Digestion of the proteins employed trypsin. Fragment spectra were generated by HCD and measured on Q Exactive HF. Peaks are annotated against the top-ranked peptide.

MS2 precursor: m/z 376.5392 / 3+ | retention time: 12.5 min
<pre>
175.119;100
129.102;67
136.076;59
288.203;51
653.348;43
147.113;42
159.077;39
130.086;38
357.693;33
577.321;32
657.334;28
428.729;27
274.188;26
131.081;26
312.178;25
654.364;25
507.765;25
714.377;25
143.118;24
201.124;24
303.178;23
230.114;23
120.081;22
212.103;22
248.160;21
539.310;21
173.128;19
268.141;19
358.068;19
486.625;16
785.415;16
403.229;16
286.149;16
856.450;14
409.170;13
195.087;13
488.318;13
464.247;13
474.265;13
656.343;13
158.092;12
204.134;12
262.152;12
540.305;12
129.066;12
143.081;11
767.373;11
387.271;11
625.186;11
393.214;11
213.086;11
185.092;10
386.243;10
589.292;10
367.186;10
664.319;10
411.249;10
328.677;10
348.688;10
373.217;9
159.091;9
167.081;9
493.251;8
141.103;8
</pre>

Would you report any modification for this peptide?
No reportable modification.

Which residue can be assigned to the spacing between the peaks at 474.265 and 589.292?
Peak-to-peak difference 115.027; matches aspartate (D), residue mass 115.027.

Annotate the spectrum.
158.092 y1-NH3, 175.119 y1, 286.149 y5-H2O²⁺, 373.217 y3, 393.214 y7²⁺, 474.265 y4, 507.765 y10²⁺, 539.310 b6, 589.292 y5, 785.415 y7

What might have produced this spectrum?
LTAGVPDTPTR
Confidence: 90%

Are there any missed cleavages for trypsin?
None present.

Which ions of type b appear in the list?
b6.